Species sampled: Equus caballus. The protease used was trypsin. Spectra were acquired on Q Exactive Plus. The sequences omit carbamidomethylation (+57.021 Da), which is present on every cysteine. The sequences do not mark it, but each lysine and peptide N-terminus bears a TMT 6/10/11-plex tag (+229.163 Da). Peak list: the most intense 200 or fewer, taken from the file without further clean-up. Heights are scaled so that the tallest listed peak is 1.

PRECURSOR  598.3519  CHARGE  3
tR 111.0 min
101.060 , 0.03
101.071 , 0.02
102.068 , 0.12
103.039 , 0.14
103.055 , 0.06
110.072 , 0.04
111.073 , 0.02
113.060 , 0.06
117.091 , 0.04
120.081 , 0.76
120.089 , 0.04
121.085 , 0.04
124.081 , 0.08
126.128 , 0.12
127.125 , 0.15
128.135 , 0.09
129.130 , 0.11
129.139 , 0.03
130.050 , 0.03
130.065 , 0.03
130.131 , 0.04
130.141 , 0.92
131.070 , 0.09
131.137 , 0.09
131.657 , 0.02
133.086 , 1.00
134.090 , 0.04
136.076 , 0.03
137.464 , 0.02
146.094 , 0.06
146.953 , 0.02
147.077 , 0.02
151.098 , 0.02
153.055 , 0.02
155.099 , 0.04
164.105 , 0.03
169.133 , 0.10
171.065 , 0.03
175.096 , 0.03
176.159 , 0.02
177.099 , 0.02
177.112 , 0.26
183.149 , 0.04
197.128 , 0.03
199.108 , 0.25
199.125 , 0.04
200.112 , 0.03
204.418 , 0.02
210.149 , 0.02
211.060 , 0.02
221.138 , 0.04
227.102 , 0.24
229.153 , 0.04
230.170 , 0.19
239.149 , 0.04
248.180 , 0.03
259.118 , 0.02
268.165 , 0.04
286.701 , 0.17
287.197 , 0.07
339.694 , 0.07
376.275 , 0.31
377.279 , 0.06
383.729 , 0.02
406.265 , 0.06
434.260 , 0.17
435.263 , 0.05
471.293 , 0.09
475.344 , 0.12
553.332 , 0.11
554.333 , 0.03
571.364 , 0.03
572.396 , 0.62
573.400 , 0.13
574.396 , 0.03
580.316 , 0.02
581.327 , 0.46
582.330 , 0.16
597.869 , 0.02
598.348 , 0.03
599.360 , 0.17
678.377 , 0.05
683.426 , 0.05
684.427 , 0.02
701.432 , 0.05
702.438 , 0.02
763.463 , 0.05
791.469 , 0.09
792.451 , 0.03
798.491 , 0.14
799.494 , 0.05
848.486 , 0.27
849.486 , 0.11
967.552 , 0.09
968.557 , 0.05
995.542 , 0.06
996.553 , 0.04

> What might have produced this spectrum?
  GFFPLGFPEPVK: confident, 99%

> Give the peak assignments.
immonium F 120.08
immonium F M+1 121.09
reporter ion 126.13
reporter ion 127.13
reporter ion 128.14
reporter ion 129.13
reporter ion 129.14
reporter ion 130.13
reporter ion 130.14
reporter ion 131.14
int(PV-CO) 169.13
int(PV) 197.13
int(PE-CO) 199.11
int(PE-CO) M+1 200.11
int(PE) 227.10
intact tag 230.17
int(PLG) 268.17
y3++ 286.70
y1 376.28
y1 M+1 377.28
a2 406.27
b2 434.26
b2 M+1 435.26
y2 475.34
a3 553.33
a3 M+1 554.33
y3 572.40
y3 M+1 573.40
b3 581.33
b3 M+1 582.33
precursor+++ 598.35
b4 678.38
y4-H2O 683.43
y4-H2O M+1 684.43
y4 701.43
y4 M+1 702.44
b5 791.47
y5 798.49
y5 M+1 799.49
b6 848.49
b6 M+1 849.49
b7 995.54
b7 M+1 996.55